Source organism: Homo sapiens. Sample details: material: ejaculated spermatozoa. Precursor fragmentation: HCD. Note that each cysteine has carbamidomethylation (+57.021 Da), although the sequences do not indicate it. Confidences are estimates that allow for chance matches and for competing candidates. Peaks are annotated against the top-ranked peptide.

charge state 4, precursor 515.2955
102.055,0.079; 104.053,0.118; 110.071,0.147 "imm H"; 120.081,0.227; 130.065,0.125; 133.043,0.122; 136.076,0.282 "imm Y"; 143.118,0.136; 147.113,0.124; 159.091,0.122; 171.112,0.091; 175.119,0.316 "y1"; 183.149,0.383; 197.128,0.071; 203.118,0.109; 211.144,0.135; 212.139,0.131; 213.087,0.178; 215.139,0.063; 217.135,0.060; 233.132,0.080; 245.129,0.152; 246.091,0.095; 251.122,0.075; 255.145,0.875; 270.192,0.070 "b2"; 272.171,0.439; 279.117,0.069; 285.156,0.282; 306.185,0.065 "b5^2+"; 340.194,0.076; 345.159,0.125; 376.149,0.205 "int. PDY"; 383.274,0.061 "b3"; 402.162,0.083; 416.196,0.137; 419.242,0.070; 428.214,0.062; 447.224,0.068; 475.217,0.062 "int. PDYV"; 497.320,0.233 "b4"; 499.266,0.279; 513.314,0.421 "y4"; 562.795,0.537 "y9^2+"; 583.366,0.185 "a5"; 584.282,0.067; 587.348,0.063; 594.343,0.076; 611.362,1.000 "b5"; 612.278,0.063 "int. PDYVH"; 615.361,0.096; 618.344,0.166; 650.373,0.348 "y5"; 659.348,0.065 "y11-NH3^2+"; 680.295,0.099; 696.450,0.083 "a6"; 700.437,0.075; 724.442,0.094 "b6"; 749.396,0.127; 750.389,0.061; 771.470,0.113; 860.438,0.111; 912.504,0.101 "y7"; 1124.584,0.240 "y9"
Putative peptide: RLLNNLPLPDYVHPQLR
Estimated probability: 99%
Modifications: none | Chemical formula: C94H152N28O24 | Monoisotopic mass: 2057.1534 Da | Mass error: -0.3 ppm | Bonds covered: 10 of 16 | Source protein: Armadillo repeat-containing protein 12 (ARMC12, Q5T9G4) | Residues: 172-188